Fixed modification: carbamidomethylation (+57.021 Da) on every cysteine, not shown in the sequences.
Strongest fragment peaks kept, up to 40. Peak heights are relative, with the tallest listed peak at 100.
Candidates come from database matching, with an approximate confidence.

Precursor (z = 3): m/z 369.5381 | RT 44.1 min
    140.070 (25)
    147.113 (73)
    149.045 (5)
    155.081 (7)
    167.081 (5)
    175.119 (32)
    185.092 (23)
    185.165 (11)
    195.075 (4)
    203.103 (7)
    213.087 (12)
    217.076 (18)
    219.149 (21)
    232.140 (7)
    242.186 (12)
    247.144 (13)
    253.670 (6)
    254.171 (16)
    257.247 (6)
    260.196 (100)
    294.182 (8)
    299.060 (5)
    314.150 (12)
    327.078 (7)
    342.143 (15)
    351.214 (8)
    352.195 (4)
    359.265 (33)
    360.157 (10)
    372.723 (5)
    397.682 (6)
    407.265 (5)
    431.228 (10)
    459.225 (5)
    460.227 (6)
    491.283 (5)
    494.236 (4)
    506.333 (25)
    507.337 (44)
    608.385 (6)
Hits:
1. QAYTHVIFK (confidence 99%)
Precursor mass error: +0.4 ppm
Share of listed intensity explained: 19%
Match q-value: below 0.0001
From protein: Endosome/lysosome-associated apoptosis and autophagy regulator family member 2 (ELAPOR2, A7E2Z9)
Residues: 553-561
Organism: Bos taurus
Order not shown by the fragments: Q1-Y3, T4-H5
Peaks accounted for:
    140.070 (25) <n/a>
    147.113 (73) <y(1)>
    149.045 (5) <n/a>
    155.081 (7) <n/a>
    167.081 (5) <n/a>
    175.119 (32) <n/a>
    185.092 (23) <n/a>
    185.165 (11) <n/a>
    195.075 (4) <n/a>
    203.103 (7) <n/a>
    213.087 (12) <n/a>
    217.076 (18) <n/a>
    219.149 (21) <n/a>
    232.140 (7) <n/a>
    242.186 (12) <n/a>
    247.144 (13) <n/a>
    253.670 (6) <y(4)^2+>
    254.171 (16) <n/a>
    257.247 (6) <n/a>
    260.196 (100) <n/a>
    294.182 (8) <y(2)>
    299.060 (5) <n/a>
    314.150 (12) <n/a>
    327.078 (7) <n/a>
    342.143 (15) <n/a>
    351.214 (8) <n/a>
    352.195 (4) <n/a>
    359.265 (33) <n/a>
    360.157 (10) <n/a>
    372.723 (5) <y(6)^2+>
    397.682 (6) <n/a>
    407.265 (5) <y(3)>
    431.228 (10) <n/a>
    459.225 (5) <n/a>
    460.227 (6) <n/a>
    491.283 (5) <n/a>
    494.236 (4) <n/a>
    506.333 (25) <y(4)>
    507.337 (44) <n/a>
    608.385 (6) <n/a>

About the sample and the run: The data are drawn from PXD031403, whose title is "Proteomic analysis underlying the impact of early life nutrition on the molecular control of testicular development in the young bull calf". Biological source: Bos taurus. Peptides were produced with trypsin as the protease. MS2 spectra: HCD, acquired on Q Exactive.